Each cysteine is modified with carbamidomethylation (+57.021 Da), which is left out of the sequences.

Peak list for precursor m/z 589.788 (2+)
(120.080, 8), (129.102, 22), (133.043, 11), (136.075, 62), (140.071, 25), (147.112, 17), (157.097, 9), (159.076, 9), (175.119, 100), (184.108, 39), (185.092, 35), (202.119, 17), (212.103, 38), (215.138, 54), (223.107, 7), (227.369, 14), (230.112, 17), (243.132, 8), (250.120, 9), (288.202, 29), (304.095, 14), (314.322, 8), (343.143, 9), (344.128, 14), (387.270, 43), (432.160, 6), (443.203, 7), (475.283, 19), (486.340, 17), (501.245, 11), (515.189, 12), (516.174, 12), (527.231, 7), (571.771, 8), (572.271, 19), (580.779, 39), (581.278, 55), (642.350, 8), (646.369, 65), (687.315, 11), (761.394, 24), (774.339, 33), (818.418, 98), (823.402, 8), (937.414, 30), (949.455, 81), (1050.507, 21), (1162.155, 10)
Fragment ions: 175.119 is y1; 288.202 is y2; 387.270 is y3; 486.340 is y4; 646.369 is y5; 761.394 is y6; 818.418 is y7; 949.455 is y8; 1050.507 is y9; 230.112 is b2; 212.103 is b2-H2O; 343.143 is b3-H2O; 344.128 is b3-NH3; 515.189 is b5-H2O; 516.174 is b5-NH3; 202.119 is a2; 580.779 is parent-H2O++; 304.095 is internal-MGD; 133.043 is imm. C(cam); 581.278 is parent-H2O++ isotope
Proposed sequence: QTMGDCVVLR, probability 99%
Chemical formula: C47H83N15O16S2; Explained intensity: 59%; Bond coverage: 9 of 9; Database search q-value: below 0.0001; Neutral mass: 1177.561 Da; Order not shown by the fragments: none

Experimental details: The sample material stems from Homo sapiens. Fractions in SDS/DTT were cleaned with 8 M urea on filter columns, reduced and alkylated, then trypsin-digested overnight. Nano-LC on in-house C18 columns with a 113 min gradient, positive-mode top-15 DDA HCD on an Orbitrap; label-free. The proteins underwent trypsin digestion. Instrument | Q Exactive HF.